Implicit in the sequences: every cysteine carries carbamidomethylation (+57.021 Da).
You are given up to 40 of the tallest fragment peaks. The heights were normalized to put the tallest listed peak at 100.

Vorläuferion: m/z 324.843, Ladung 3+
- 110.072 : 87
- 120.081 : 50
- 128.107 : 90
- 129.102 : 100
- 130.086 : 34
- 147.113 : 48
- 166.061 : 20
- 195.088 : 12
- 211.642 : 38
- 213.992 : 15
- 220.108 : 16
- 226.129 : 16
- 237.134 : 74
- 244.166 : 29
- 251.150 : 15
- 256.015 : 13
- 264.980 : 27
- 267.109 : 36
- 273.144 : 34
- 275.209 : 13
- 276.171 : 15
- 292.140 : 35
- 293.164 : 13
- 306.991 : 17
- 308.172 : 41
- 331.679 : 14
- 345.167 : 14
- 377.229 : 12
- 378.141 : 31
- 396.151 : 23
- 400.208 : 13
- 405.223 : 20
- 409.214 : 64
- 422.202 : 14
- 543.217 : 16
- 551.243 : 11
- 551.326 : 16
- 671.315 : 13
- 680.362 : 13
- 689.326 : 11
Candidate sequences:
1. (+42.01)-IHEEFKK: 0.99
Modifications: acetylation on the N-terminus
Chemical formula: C45H69N11O13
Monoisotopic mass: 971.5076 Da
Observed mass: 971.507 Da
Fragment annotation:
- y1-H2O, 129.102
- a1, 128.107
- imm. H, 110.072
- y6++, 409.214
- imm. F, 120.081
- y1, 147.113
- y3++, 211.642
- internal-HE, 267.109
- y6+++, 273.144
- y1-NH3, 130.086
- internal-HEE-H2O, 378.141
- internal-HEE, 396.151
- internal-HEEF, 543.217
- y4, 551.326
- internal-FK, 276.171
- b3, 422.202
- y5-H2O++, 331.679
- y2, 275.209
- b2, 293.164
- y5, 680.362
- y6-H2O++, 400.208
- b4, 551.243

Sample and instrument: Sampled organism(s): Homo sapiens. The peptides result from digestion with trypsin. The technique used to fragment the peptides was HCD.